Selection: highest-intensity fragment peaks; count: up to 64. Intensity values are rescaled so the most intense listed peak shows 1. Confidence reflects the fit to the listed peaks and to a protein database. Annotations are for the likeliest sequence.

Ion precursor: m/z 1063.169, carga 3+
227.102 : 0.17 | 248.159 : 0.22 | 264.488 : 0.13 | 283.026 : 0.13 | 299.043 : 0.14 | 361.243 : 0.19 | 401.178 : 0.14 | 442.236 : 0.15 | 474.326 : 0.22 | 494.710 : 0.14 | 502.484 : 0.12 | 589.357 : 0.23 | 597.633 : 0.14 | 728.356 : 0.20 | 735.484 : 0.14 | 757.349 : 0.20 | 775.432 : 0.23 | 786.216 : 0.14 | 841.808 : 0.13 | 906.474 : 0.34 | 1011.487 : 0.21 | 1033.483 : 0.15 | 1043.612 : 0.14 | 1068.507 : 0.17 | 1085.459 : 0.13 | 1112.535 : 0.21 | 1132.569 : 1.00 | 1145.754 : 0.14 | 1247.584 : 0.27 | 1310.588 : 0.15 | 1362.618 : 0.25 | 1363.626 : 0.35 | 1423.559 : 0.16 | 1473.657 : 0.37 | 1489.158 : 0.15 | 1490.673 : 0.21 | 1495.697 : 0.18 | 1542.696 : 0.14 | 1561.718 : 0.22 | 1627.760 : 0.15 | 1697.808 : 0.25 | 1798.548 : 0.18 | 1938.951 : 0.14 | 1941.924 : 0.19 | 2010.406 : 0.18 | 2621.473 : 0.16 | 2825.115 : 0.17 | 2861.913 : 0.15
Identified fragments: 248.159 [y2], 361.243 [y3], 474.326 [y4], 589.357 [y5], 775.432 [y6], 906.474 [y7], 1132.569 [y9], 1247.584 [y10], 1362.618 [y11], 1490.673 [y12], 1561.718 [y13], 728.356 [b6], 1011.487 [b8], 1112.535 [b9], 757.349 [b13++], 1697.808 [b15], 1473.657 [y12-NH3], 227.102 [int(PE)], 401.178 [int(EDR)], 1363.626 [y11 M+1]
Top hit: IVDEDRPWTGQESLAQDDPEMWDLLTK, probability 0.99
Mods: none
Calculated monoisotopic mass: 3186.4816 Da
Explained intensity: 57%
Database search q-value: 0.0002
Precursor neutral mass: 3186.485 Da
Order not fixed by the main ion series: I1-R6, P7-W8, G10-S13, P19-E20, T26-K27

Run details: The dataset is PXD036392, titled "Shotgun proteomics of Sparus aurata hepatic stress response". The sample originates from Sparus aurata. Proteins were subjected to digestion with trypsin. The peptides were measured on Q Exactive.